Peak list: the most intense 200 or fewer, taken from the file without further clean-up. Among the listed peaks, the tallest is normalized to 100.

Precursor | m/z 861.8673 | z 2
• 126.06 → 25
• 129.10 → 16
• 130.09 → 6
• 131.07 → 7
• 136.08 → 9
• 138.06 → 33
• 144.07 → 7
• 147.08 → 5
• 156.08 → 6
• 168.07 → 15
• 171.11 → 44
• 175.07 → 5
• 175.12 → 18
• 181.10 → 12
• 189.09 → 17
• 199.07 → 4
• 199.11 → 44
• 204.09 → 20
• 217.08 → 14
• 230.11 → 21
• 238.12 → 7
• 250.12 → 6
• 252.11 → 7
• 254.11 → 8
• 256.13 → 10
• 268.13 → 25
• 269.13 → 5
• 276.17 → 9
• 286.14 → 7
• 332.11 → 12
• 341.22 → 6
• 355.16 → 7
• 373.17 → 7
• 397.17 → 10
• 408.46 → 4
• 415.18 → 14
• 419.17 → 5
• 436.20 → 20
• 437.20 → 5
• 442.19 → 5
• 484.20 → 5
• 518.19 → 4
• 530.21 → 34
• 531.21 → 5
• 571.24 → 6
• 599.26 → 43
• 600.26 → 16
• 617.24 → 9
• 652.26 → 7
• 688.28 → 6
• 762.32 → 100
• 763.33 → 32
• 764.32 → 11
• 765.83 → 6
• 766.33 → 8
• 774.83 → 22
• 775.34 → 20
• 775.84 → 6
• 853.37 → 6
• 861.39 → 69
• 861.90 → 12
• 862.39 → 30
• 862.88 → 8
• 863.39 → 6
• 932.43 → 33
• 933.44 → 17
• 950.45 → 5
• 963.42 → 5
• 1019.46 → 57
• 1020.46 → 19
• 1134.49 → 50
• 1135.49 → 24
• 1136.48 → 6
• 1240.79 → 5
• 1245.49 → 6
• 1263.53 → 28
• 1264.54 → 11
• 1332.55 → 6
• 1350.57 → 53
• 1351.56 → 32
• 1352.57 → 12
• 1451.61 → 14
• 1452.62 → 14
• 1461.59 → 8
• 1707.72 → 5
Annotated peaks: 175.12 [y1 +R] | 276.17 [y2 +T] | 436.20 [y3 +C(cam)] | 599.26 [y4 +Y] | 762.32 [y5 +Y] | 932.43 [y7 +AV] | 1019.46 [y8 +S] | 1134.49 [y9 +D] | 1263.53 [y10 +E] | 1350.57 [y11 +S] | 1451.61 [y12 +T] | 774.83 [y13^2 +P] | 175.07 [b2 +SS] | 373.17 [b4 +PT] | 419.17 [y3-NH3] | 1332.55 [y11-H2O] | 765.83 [y13-H2O^2] | 254.11 [b3-H2O] | 355.16 [b4-H2O] | 442.19 [b5-H2O] | 571.24 [b6-H2O] | 147.08 [a2] | 171.11 [internal AV] | 181.10 [internal PT-H2O] | 189.09 [internal TS] | 199.07 [internal SE-H2O] | 199.11 [internal PT] | 217.08 [internal SE] | 268.13 [internal SPT-H2O] | 286.14 [internal SPT] | 332.11 [internal SED] | 415.18 [internal PTSE] | 530.21 [internal PTSED] | 617.24 [internal PTSEDS] | 136.08 [imm Y] | 269.13 [internal SPT-H2O iso1] | 437.20 [y3 iso1] | 531.21 [internal PTSED iso1] | 600.26 [y4 iso1] | 763.33 [y5 iso1] | 766.33 [y13-H2O^2 iso1] | 775.34 [y13^2 iso1] | 775.84 [y13^2 iso2] | 933.44 [y7 iso1] | 1020.46 [y8 iso1] | 1135.49 [y9 iso1] | 1264.54 [y10 iso1] | 1351.56 [y11 iso1] | 1352.57 [y11 iso2] | 1452.62 [y12 iso1]
Peptide candidates:
  SSPTSEDSAVYYC(cam)TR | secure, 99%
Mods: carbamidomethylation on C13; Molecular formula: C71H107N19O29S; Theoretical neutral mass: 1721.7203 Da; Intensity explained: 70%; Observed mass: 1721.720 Da; Peptide ends: one end was not made by the enzyme; Residues whose order the peaks leave open: A9-V10

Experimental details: Proteolysis was carried out with trypsin. Mass spectrometer: Q Exactive HF. Fragmentation method: HCD.